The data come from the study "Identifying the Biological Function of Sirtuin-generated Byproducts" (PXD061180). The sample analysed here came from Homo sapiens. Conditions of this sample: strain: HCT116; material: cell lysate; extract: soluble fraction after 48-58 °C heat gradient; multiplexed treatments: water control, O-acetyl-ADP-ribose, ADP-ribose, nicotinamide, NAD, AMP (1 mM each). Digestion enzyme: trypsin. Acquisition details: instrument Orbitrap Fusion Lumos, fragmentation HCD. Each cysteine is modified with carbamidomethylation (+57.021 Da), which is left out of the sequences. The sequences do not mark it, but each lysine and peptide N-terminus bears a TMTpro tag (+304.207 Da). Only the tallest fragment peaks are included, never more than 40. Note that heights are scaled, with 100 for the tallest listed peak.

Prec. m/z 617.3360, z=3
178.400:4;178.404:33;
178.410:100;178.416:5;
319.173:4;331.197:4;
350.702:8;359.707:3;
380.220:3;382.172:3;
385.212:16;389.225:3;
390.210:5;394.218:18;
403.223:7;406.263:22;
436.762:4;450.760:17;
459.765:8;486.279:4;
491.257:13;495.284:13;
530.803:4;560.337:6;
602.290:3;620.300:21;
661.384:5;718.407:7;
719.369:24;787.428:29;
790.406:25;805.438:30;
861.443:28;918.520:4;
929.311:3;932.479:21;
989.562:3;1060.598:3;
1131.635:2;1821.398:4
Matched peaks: 319.173 y3 +SGR; 390.210 y4 +A; 491.257 y5 +T; 620.300 y6 +E; 719.369 y7 +V; 790.406 y8 +A; 861.443 y9 +A; 932.479 y10 +A; 406.263 b1 +T; 560.337 b3 +PG; 661.384 b4 +T; 718.407 b5 +G; 805.438 b6 +S; 918.520 b7 +L; 989.562 b8 +A; 1060.598 b9 +A; 1131.635 b10 +A; 602.290 y6-H2O; 787.428 b6-H2O
Putative IDs: {"TPGTGSLAAAVETASGR": "99%"}
Mods: only the fixed ones
Elemental formula: C71[13C]7H133N21[15N]2O28
Theoretical neutral mass: 1848.9866 Da
Explained intensity: 49%
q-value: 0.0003
Protein match: Chronophin (PDXP, Q96GD0)
Protein positions: 190-206
Taxon: Homo sapiens
Neutral mass: 1848.986 Da
Residues whose order the peaks leave open: P2-G3, S15-R17